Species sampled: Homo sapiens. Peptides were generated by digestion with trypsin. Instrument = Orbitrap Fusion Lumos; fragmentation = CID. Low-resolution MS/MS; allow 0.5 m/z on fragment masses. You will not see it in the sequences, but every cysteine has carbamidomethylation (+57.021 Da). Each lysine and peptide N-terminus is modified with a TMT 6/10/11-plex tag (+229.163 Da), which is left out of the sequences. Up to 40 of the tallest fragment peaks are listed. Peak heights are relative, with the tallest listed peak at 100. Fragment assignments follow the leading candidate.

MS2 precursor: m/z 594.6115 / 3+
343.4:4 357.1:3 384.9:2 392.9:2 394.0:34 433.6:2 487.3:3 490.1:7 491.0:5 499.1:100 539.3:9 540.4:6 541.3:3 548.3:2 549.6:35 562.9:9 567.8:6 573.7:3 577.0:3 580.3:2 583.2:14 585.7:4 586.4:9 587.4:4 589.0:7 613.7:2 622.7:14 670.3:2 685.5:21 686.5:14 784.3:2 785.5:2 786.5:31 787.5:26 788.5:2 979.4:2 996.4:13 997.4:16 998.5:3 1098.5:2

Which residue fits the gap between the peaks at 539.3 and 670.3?
The match is methionine (M): gap 131.0, residue mass 131.0.

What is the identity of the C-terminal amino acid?
Arginine, symbol R.

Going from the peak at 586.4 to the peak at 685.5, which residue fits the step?
Gap of 99.1 observed, consistent with residue mass 99.1 for valine (V).

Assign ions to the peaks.
  539.3 y4
  670.3 y5 +M
  784.3 y6 +N
  392.9 y6(2+)
  996.4 y8 +PD
  499.1 y8(2+)
  549.6 y9(2+) +T
  487.3 b2 +QE
  586.4 b3 +V
  685.5 b4 +V
  786.5 b5 +T
  394.0 b5(2+)
  622.7 b9(2+)
  587.4 b3 isotope

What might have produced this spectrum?
QEVVTPDNMCM[+15.9949]GR
Chance of being right: 0.90
Also possible: QEVVTPDNM[+15.9949]CMGR 0.10